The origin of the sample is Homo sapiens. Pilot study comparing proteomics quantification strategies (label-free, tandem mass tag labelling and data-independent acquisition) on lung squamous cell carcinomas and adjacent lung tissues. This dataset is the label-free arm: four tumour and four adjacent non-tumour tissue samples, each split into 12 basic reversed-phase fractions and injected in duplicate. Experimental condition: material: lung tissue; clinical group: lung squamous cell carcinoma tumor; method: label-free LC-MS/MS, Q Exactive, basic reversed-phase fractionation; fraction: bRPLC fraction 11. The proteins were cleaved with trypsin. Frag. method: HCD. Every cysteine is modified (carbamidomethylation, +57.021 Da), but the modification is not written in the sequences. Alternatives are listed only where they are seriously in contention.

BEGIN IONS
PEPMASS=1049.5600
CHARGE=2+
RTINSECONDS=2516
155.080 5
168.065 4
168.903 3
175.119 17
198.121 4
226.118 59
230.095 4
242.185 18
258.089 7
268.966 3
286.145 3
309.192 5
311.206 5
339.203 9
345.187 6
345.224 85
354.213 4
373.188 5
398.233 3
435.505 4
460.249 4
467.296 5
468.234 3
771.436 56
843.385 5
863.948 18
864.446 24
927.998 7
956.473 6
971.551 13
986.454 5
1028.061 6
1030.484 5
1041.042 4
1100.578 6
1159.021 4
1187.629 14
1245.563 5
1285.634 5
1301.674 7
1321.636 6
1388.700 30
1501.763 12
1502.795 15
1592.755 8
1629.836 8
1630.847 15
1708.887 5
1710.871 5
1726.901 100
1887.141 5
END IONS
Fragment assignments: internal PG at 155.080, y1 at 175.119, b2-H2O at 226.118, internal LK at 242.185, internal PGAL at 339.203, y3 at 345.224, b3-H2O at 354.213, y4 at 460.249, y7 at 771.436, y17^2+ at 863.948, y17^2+ iso1 at 864.446, y18^2+ at 927.998, y9 at 971.551, precursor-NH3^2+ at 1041.042, y10 at 1100.578, y11 at 1187.629, y12 at 1301.674, y13 at 1388.700, y14 at 1501.763, y16 at 1629.836, y16 iso1 at 1630.847, y17-H2O at 1708.887, y17 at 1726.901
Potential peptides:
1. (carb)-SLKPGALSNSESIPTIDGLR	near certain
Elemental formula: C89H152N26O32 | Intensity explained: 78% | Protein: STAM-binding protein (STAMBP, O95630) | Residues: 236-255 | Protein's organism: Homo sapiens | Measured neutral mass: 2097.105 Da